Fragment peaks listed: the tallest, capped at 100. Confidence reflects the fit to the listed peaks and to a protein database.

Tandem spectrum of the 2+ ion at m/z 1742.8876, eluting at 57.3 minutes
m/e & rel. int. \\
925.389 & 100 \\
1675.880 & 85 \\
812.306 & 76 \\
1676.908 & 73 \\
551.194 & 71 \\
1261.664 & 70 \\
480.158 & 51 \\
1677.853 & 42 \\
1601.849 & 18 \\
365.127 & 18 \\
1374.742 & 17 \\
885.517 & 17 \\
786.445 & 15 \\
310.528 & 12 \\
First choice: (+57.02)-FC(+57.02)DAFNIPLITFVDVPGFLPGTAQEYGGIIR
Assignment confidence: tentative, 40%
Also possible: another sequence or form (tentative, 60%)
What each peak is: 1261.664 is y12, 1374.742 is y13, 1675.880 is y16, 365.127 is b2, 480.158 is b3, 551.194 is b4, 812.306 is b6, 925.389 is b7

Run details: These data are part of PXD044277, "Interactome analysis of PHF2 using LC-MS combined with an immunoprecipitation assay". Organism(s): Homo sapiens. The sample: strain: HepG2; material: cells; genotype: overexpression of Flag/SBP-tagged PHF2; extract: streptavidin affinity pull-down; treatment: bait: Flag/SBP-PHF2. Enzymatic digestion was performed using trypsin. The instrument in this experiment was Q Exactive; ions were fragmented by HCD.